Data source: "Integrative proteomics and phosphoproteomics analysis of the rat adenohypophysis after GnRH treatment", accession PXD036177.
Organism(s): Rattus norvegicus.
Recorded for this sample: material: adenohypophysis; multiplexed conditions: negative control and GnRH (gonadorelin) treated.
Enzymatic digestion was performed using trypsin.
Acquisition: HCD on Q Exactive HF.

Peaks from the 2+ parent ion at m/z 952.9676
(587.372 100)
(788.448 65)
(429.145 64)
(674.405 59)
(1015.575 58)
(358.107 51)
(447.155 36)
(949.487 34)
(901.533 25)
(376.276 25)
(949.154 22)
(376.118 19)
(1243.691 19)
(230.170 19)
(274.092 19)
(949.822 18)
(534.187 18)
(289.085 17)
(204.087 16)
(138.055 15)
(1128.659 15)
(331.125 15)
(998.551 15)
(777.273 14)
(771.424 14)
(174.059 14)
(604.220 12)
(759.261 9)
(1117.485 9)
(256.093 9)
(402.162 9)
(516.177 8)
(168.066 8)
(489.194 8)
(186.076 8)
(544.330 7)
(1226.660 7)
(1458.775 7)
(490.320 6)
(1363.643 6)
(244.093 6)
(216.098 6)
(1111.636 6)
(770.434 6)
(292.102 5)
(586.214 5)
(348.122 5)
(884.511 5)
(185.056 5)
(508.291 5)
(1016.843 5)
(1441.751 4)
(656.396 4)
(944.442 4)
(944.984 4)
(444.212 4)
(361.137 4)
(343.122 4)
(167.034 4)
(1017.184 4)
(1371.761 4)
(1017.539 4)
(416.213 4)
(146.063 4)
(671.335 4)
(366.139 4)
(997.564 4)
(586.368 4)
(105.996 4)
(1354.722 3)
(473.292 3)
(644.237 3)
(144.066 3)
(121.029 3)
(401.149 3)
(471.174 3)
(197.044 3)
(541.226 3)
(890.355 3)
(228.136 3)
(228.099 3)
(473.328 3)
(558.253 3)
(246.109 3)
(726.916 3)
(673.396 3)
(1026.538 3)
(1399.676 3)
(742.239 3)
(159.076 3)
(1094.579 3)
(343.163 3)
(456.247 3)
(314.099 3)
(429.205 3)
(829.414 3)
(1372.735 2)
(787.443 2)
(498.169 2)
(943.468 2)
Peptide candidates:
1. [+42.0106]-MDSASQDINLNSPNK[+229.1629]	secure
Mods: acetylation on the N-terminus and a TMT 6/10/11-plex tag on K15 | Elemental formula: C75[13C]4H130N21[15N]O30S | Calculated monoisotopic mass: 1903.9148 Da | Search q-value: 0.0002 | From protein: Tumor protein D54 (Tpd52l2, Q6PCT3) | Protein positions: 1-15 | Organism: Rattus norvegicus | Observed mass: 1903.921 Da | Order taken from the database: none
Fragment annotation:
m/z 146.063: a1
m/z 159.076: internal SA
m/z 174.059: b1
m/z 216.098: internal SQ
m/z 228.099: internal SAS-H2O
m/z 228.136: internal IN
m/z 230.170: cleaved tag
m/z 244.093: internal QD
m/z 246.109: internal SAS
m/z 289.085: b2
m/z 331.125: internal SQD
m/z 343.163: internal DIN
m/z 348.122: a3
m/z 358.107: b3-H2O
m/z 361.137: internal DSAS
m/z 376.118: b3
m/z 376.276: y1
m/z 402.162: internal ASQD
m/z 429.145: b4-H2O
m/z 444.212: internal SQDI
m/z 447.155: b4
m/z 456.247: internal DINL
m/z 473.292: y2-NH3
m/z 490.320: y2
m/z 508.291: y7(2+)
m/z 516.177: b5-H2O
m/z 534.187: b5
m/z 587.372: y3
m/z 644.237: b6-H2O
m/z 656.396: y4-H2O
m/z 674.405: y4
m/z 759.261: b7-H2O
m/z 770.434: y5-H2O
m/z 771.424: y5-NH3
m/z 777.273: b7
m/z 788.448: y5
m/z 884.511: y6-NH3
m/z 890.355: b8
m/z 901.533: y6
m/z 997.564: y7-H2O
m/z 998.551: y7-NH3
m/z 1015.575: y7
m/z 1111.636: y8-NH3
m/z 1117.485: b10
m/z 1128.659: y8
m/z 1226.660: y9-NH3
m/z 1243.691: y9
m/z 1354.722: y10-NH3
m/z 1441.751: y11-NH3
m/z 1458.775: y11